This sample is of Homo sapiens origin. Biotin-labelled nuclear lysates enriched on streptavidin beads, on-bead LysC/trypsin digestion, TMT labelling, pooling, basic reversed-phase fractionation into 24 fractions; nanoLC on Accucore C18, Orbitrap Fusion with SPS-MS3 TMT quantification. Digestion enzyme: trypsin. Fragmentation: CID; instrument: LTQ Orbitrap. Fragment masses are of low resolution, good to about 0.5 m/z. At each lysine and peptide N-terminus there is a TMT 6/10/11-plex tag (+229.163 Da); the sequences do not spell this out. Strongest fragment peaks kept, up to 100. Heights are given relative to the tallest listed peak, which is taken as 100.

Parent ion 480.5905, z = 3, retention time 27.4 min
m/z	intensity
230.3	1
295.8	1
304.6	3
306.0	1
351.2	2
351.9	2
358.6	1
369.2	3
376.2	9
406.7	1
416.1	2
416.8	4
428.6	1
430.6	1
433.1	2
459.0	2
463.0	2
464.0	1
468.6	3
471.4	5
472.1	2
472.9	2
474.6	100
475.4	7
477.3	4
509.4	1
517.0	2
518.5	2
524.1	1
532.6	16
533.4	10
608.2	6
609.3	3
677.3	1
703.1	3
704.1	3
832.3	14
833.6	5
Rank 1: ESAWEMTK
Confidence: 0.98
Mods: only the fixed ones
Backbone bonds with an ion: 4 of 7
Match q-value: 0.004
Source protein: H(+)/Cl(-) exchange transporter 3 (CLCN3, P51790)
Location: 113-120
Protein's organism: Homo sapiens
Peak annotations: 304.6 y3++, 369.2 y4++, 376.2 y1, 416.8 b5++, 474.6 parent-H2O+++, 477.3 y2, 608.2 y3, 609.3 y3 13C, 832.3 b5